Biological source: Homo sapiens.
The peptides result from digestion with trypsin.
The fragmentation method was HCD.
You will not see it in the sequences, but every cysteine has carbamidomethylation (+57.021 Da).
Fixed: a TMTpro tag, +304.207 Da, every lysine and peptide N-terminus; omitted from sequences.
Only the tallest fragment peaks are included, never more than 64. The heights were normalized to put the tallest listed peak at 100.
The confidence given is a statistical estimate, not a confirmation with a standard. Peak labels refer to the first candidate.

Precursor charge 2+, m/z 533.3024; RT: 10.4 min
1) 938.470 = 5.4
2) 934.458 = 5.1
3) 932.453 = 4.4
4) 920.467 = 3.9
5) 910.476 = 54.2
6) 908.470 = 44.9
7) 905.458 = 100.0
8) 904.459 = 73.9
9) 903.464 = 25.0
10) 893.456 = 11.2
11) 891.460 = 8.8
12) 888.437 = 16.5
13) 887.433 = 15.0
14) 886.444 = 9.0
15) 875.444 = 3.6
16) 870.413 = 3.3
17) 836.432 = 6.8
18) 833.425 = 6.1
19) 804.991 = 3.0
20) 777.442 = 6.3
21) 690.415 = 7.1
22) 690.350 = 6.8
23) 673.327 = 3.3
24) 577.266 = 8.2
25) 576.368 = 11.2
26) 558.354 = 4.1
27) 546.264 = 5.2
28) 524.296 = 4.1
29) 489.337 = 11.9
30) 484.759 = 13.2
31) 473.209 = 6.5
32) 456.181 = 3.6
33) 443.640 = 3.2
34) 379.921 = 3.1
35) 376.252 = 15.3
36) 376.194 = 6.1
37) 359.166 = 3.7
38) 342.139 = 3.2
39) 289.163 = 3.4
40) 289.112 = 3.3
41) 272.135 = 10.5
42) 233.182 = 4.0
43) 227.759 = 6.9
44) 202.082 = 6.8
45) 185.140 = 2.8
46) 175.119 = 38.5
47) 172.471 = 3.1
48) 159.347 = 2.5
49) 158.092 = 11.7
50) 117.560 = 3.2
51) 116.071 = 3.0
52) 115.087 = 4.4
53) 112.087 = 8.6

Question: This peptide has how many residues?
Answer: A total of 7 residues.

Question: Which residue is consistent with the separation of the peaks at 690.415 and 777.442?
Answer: The observed gap, 87.027, agrees with the residue mass of serine (S), 87.032.

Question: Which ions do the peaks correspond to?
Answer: 175.119 -> y1; 289.163 -> y2; 376.194 -> y3; 577.266 -> y5; 690.350 -> y6; 376.252 -> b1; 489.337 -> b2; 576.368 -> b3; 690.415 -> b4; 777.442 -> b5; 158.092 -> y1-17; 272.135 -> y2-17; 359.166 -> y3-17; 473.209 -> y4-17; 673.327 -> y6-17; 558.354 -> b3-18; 524.296 -> parent-18^2; 289.112 -> int. SNS; 112.087 -> immonium R-17

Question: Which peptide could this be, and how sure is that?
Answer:
1. ALSNSNR | 98%

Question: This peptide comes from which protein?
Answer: Serine/threonine-protein kinase MRCK beta (CDC42BPB, Q9Y5S2), residues 477 to 483.

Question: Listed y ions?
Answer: y1, y2, y3, y5 and y6.

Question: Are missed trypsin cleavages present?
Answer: None.